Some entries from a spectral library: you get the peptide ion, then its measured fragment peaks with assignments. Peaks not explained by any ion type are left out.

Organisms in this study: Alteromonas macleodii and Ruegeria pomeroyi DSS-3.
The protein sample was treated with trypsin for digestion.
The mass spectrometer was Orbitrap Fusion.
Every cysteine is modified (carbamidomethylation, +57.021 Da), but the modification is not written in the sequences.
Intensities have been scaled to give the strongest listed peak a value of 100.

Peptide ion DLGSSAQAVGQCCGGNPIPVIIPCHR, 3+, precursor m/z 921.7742
169.133 7 int(PV-CO)
171.113 7 int(LG)
175.119 11 y1
197.128 12 int(PV)
200.103 3 int(AQ)
201.123 26 a2
229.118 11 b2
286.139 8 b3
310.212 8 int(IPV)
312.180 3 y2
373.170 3 b4
389.125 4 int(CGGN)
496.281 10 y8++
513.229 4 b6-H2O
531.239 4 b6
552.234 6 y4-NH3
569.261 49 y4
659.295 3 b7
682.344 16 y5
730.330 6 b8
795.429 14 y6
811.395 4 b9-H2O
829.403 8 b9
894.498 5 y7
974.525 4 y8-NH3
991.550 100 y8
1201.687 15 y10
Estimated probability: 99%